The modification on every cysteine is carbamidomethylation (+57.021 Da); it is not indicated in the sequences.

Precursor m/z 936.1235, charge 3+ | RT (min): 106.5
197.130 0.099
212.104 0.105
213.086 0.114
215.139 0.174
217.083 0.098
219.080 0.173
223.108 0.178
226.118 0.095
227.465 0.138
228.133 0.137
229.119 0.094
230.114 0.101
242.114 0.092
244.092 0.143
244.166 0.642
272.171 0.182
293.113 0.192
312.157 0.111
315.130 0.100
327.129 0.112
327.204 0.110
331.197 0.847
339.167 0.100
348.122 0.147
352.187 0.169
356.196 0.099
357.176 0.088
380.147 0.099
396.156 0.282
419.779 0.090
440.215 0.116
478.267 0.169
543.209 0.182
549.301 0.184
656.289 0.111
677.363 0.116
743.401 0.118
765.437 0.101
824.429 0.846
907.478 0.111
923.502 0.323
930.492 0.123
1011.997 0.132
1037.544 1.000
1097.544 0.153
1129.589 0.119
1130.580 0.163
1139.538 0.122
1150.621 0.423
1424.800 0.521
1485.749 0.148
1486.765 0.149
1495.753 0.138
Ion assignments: {"244.166": "y2", "331.197": "y3", "478.267": "y4", "549.301": "y5", "677.363": "y6", "824.429": "y7", "923.502": "y8", "1037.544": "y9", "1150.621": "y10", "543.209": "b4", "656.289": "b5", "396.156": "b3-H2O", "223.108": "a2", "197.130": "internal TL-H2O", "212.104": "internal QT-H2O", "215.139": "internal TL", "217.083": "internal DT", "228.133": "internal LN", "229.119": "internal LD", "230.114": "internal QT", "244.092": "internal NE", "293.113": "internal YE", "315.130": "internal NEA", "327.204": "internal LNV", "339.167": "internal ELN-H2O", "356.196": "internal QLN", "357.176": "internal ELN", "380.147": "internal SYE"}
ID: YSYELNEAQTLDTQLNVFQAFSPK [0.90]
Formula: C127H188N30O42; Monoisotopic mass: 2805.3497 Da; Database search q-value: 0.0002; Order not shown by the fragments: Y1-E4, N6-Q14, P23-K24

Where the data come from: The sample was prepared from Myxococcus xanthus DK 1622. The digesting enzyme was trypsin. Instrument for these spectra: Q Exactive.